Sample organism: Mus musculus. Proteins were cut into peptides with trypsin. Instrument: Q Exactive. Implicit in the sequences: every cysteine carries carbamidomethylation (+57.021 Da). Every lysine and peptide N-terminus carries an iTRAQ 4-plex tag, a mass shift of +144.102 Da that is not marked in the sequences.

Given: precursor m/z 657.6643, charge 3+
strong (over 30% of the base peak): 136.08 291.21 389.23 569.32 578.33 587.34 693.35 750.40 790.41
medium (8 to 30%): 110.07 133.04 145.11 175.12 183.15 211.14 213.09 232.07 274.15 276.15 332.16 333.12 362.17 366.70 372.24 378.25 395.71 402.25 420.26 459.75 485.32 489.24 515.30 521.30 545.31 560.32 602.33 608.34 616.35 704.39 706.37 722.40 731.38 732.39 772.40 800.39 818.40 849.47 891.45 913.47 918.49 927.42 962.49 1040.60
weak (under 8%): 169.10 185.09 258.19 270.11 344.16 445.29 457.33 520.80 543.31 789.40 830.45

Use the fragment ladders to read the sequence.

A precursor at m/z 657.6643 with charge 3+ means a neutral mass of 1969.971 Da.

y-ion series, C-terminus onward, starting at 19.018 (water plus a proton):
y1 291.21: +272.19 = K(+144.10)
y2 420.26: +129.05 = E
y3 521.30: +101.04 = T
y4 578.33: +57.03 = G
y5 693.35: +115.02 = D
y6 790.41: +97.06 = P
y7 891.45: +101.04 = T
y8 962.49: +71.04 = A
End of the y ladder to MH+: 1008.49 = a stretch that the mass alone does not identify

b ladder from the N-terminus, baseline proton = 1.007:
b1 276.15: +275.14 = M with the terminal +144.10
b2 389.23: +113.08 = L/I
b4 587.34: +198.11 = tentatively P + T, order unknown
b5 750.40: +163.06 = Y
b6 849.47: +99.07 = V

Across the two ladders, b 849.47 to the complement of y 962.49: 160.03 = C(+57.02)

Sequence with mass gaps: ML<198.11>YVCATPDGTEK. Mass does not tell L from I, so L stands for either.

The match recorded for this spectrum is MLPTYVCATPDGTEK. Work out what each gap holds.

198.11 Da is PT, whose residues add up to 198.100.
Total: 1969.973 Da calculated, 1969.971 Da from the precursor.

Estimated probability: 0.99
Peak labels: y1 (291.21), y2 (420.26), y3 (521.30), y4 (578.33), y5 (693.35), y6 (790.41), y6^2 (395.71), y7 (891.45), y8 (962.49), b1 (276.15), b2 (389.23), b4 (587.34), b5 (750.40), b6 (849.47), y2-18 (402.25), y4-18 (560.32), y6-18 (772.40), b4-18 (569.32), b5-18 (732.39), a5 (722.40), int LP-28 (183.15), int PD-28 (185.09), int LP (211.14), int PD (213.09), int CA (232.07), int PDG (270.11), int CAT (333.12), int PTY-18 (344.16), int PTY (362.17), imm(C(cam)) (133.04), imm(Y) (136.08), whole tag (145.11)